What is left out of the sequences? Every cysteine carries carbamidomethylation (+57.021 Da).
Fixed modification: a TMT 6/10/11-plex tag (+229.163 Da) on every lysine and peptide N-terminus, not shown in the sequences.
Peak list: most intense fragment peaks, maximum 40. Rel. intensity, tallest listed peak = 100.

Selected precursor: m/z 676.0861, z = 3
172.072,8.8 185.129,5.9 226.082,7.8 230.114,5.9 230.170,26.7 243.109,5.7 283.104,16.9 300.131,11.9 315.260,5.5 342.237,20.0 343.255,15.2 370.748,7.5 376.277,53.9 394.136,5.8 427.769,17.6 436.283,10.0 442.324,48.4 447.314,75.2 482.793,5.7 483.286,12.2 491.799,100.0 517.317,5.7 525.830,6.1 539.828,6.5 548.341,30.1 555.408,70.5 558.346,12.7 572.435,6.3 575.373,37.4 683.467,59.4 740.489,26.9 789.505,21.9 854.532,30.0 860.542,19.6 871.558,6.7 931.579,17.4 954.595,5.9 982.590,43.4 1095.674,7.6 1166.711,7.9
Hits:
1. IVLQGNQLAALTQAK: 0.99
Molecular formula: C85[13C]8H162N22[15N]2O25; Monoisotopic mass: 2025.2352 Da; Precursor mass error: +0.6 ppm
Annotation: {"int GN": 172.072, "int LA": 185.129, "int TQ": 230.114, "whole tag": 230.170, "int NQ": 243.109, "int QGN": 300.131, "a1": 315.260, "b1": 343.255, "y1": 376.277, "b2": 442.324, "y2": 447.314, "b3": 555.408, "y3-NH3": 558.346, "y3": 575.373, "b4": 683.467, "b5": 740.489, "y5": 789.505, "b6": 854.532, "y6": 860.542, "y7": 931.579, "a7": 954.595, "b7": 982.590, "b8": 1095.674, "b9": 1166.711}

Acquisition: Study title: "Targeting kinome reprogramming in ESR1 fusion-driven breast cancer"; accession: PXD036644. The study covers Homo sapiens and Mus musculus. The sample: material: patient-derived xenograft tumor; clinical group: ER-positive breast cancer; fraction: 05. Protein digestion was performed with trypsin. Instrument used: LTQ Orbitrap. Fragmentation used: HCD.